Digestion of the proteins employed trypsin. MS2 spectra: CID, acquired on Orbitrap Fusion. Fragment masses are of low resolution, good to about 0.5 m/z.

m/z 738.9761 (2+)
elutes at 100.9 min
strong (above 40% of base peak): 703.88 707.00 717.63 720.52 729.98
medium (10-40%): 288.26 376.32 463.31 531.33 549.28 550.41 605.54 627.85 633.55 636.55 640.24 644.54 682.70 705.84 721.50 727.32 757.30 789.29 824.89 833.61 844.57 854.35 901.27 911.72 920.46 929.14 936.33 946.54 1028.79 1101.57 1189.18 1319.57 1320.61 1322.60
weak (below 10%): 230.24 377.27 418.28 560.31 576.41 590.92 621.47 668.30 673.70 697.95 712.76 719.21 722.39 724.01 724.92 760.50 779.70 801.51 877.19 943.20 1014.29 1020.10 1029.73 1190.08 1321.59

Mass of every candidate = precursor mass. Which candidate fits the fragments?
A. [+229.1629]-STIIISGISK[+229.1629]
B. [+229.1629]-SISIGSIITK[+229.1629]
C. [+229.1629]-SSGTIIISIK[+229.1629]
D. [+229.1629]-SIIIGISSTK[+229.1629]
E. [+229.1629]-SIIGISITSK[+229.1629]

Best fit: A
In terms of matched b and y ions, the counts are 15 for A, 3 for B, 4 for C, 2 for D and 5 for E.

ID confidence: 0.99
Ions assigned: [(376.32, "y1"), (377.27, "y1 iso1"), (418.28, "b2"), (463.31, "y2"), (531.33, "b3"), (576.41, "y3"), (633.55, "y4"), (644.54, "b4"), (720.52, "y5"), (721.50, "y5 iso1"), (729.98, "precursor-H2O^2+"), (833.61, "y6"), (844.57, "b6"), (946.54, "y7"), (1101.57, "b9")]